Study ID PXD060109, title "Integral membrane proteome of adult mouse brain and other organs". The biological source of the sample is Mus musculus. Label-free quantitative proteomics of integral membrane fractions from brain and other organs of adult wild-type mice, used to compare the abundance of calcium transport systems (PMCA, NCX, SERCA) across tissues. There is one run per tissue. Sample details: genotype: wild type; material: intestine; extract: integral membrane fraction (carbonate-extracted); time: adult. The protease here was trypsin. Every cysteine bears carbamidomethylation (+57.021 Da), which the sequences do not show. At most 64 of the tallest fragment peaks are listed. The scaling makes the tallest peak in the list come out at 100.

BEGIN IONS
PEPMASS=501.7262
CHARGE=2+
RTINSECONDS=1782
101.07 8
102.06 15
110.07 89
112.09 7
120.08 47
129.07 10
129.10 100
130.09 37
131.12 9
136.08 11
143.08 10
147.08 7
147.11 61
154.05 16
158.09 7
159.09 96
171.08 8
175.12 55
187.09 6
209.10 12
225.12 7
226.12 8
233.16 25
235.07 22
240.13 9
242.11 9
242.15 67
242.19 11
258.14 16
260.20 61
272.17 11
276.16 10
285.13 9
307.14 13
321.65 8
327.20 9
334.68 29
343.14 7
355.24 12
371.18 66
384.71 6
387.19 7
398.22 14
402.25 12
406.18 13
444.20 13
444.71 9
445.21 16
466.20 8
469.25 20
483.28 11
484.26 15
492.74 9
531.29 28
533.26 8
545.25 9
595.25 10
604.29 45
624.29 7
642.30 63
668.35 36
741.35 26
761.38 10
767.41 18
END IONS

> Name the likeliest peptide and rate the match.
SSWPTHCK (0.99)

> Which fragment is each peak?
[(147.11, "y1"), (307.14, "y2"), (444.20, "y3"), (545.25, "y4"), (642.30, "y5"), (321.65, "y5^2"), (129.10, "y1-H2O"), (130.09, "y1-NH3"), (624.29, "y5-H2O"), (406.18, "y6-NH3^2"), (343.14, "b3-H2O"), (147.08, "a2"), (110.07, "immonium H"), (159.09, "immonium W")]

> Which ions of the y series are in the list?
y1, y2, y3, y4 and y5.

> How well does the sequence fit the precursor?
The deviation from the calculated m/z of 501.7267 is -1.0 ppm.

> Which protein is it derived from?
Transmembrane protein 220 (Tmem220, Q8BP07), residues 157 to 164.